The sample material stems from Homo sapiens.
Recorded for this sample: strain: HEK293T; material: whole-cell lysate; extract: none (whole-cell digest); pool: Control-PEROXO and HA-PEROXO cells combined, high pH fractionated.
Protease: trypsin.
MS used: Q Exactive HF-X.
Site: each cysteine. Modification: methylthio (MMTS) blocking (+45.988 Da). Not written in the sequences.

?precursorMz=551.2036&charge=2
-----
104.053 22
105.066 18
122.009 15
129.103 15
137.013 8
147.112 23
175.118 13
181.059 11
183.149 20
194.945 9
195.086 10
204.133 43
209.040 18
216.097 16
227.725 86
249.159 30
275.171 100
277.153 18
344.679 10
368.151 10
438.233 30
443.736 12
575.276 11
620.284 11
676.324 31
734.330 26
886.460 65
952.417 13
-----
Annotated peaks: [(147.11, "y1 +K"), (275.17, "y3 +GA"), (620.28, "y6 +TED"), (734.33, "y7 +N"), (952.42, "y9 +SM"), (129.10, "y1-H2O"), (122.01, "a1"), (209.04, "a2"), (104.05, "immonium M")]
Proposed sequence: CSMNTEDGAK (firm)
Formula: C40H68N12O18S3
Calculated monoisotopic mass: 1100.3937 Da
Mass error: -0.9 ppm
Intensity explained: 35%
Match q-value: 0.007
Residues the ladder does not order: S2-M3, T5-D7, G8-A9